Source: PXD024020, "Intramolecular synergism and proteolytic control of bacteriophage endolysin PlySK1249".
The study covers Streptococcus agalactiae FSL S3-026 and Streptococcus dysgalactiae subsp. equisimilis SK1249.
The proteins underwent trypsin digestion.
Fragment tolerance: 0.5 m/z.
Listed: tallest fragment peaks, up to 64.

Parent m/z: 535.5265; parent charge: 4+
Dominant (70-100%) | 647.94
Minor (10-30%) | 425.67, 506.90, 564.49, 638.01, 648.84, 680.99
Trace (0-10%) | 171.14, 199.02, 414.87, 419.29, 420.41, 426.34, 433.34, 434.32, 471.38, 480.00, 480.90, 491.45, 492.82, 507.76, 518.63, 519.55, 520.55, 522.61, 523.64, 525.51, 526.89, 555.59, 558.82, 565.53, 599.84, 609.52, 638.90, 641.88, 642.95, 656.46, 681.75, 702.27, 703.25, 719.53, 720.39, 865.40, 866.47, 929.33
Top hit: VVDKEMYFDAIPERPTTK (near certain)
PTMs: none; Formula: C96H151N23O30S; Calculated monoisotopic mass: 2138.0718 Da; Error: +2.4 ppm; Backbone bonds with an ion: 7 of 17; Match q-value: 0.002; Order not fixed by the main ion series: D3-E5, F8-A10, P12-K18
Annotated peaks: 171.14: a2; 199.02: b2; 414.87: y7^2; 425.67: y11^3; 433.34: b7^2; 471.38: y8^2; 480.00: y12^3; 506.90: y9^2 or b8^2; 523.64: y13^3; 564.49: y10^2 or b9^2; 599.84: b10^2; 638.01: y11^2; 647.94: y16^3; 656.46: b11^2; 680.99: y17^3; 702.27: b6; 703.25: b6+i; 719.53: y12^2; 865.40: b7; 866.47: b7+i